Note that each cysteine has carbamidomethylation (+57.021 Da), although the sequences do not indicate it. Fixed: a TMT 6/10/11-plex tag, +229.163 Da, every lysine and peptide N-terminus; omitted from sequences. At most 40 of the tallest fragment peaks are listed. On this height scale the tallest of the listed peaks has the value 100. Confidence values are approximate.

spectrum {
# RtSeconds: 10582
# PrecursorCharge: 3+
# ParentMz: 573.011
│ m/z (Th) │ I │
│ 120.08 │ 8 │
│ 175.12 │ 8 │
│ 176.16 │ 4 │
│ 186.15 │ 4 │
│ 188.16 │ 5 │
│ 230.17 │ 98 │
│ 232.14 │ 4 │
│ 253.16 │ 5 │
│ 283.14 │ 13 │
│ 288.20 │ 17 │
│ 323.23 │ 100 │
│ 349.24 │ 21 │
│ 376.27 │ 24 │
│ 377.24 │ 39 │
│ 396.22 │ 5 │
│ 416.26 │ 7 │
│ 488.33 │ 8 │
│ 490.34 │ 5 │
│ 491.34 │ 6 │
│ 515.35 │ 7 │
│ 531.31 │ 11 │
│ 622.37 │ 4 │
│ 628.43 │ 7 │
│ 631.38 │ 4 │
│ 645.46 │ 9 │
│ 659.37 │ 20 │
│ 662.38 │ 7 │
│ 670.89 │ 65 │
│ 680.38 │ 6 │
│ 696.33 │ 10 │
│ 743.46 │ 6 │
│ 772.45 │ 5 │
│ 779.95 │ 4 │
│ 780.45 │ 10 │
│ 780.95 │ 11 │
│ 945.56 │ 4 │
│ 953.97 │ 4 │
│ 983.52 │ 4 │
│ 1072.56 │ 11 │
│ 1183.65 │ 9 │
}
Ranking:
1. FPGQLNADLRK	very strong, 99%
Modifications: only the fixed ones | Molecular formula: C72[13C]8H131N19[15N]2O20 | Monoisotopic mass: 1716.0088 Da | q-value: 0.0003 | Protein: Tubulin beta-1/beta-2 chain (TUBB1, P04690) | Species: Chlamydomonas reinhardtii | Observed mass: 1716.011 Da
Annotated peaks: 376.27 = y1, 645.46 = y3, 323.23 = y3^2+, 416.26 = y5^2+, 945.56 = y6, 622.37 = y9^2+, 670.89 = y10^2+, 377.24 = b1, 531.31 = b3, 659.37 = b4, 772.45 = b5, 1072.56 = b8, 515.35 = y2-NH3, 628.43 = y3-NH3, 743.46 = y4-NH3, 349.24 = a1, 631.38 = a4, 283.14 = PGQ internal, 396.22 = PGQL internal, 120.08 = Imm-F, 230.17 = intact tag

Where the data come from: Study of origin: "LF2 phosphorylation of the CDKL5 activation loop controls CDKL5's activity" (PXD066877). organism=Chlamydomonas reinhardtii. Flagella proteins separated by SDS-PAGE, in-gel trypsin digestion, TMT 6-plex labelling, high-pH reversed-phase fractionation (8 fractions) or Fe-NTA phosphopeptide enrichment; nanoLC C18 on Q Exactive Plus or Orbitrap Fusion. Experimental condition: method: TMT 6-plex, Q Exactive Plus. enzyme=trypsin. Ion dissociation was performed by HCD.